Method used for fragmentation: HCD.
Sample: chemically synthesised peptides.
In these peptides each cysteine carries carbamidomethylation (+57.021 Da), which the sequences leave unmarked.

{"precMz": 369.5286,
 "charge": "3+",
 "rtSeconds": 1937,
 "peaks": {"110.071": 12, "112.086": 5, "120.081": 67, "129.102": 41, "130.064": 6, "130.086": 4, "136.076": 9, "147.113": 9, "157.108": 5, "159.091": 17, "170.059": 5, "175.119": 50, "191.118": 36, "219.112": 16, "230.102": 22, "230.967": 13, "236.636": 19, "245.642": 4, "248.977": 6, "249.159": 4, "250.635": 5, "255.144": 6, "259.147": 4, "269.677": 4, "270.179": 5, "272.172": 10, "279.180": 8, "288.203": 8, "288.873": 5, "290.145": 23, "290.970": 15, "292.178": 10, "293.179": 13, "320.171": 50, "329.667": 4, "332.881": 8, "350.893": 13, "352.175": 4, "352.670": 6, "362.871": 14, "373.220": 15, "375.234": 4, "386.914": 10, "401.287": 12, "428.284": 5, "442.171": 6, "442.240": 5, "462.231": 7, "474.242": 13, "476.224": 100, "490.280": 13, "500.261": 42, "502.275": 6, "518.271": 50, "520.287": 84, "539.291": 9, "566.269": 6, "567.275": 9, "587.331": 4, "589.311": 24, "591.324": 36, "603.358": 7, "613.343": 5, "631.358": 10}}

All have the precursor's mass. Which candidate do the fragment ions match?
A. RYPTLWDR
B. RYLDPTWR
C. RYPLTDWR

Candidate A. Counting the matched b and y ions gives 7 for A, 2 for B and 4 for C.

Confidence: firm
Fragment annotation: {"y3": 476.224, "b2": 320.171, "y1": 175.119, "b4": 518.271, "b4-H2O": 500.261, "y4": 589.311, "y2": 290.145, "y3-NH3²⁺": 230.102, "imm. W": 159.091, "a4": 490.280, "a2": 292.178, "b5": 631.358, "imm. Y": 136.076, "a5": 603.358, "imm. R-NH3": 112.086, "b5-H2O": 613.343, "b4-H2O²⁺": 250.635, "y1-H2O": 157.108}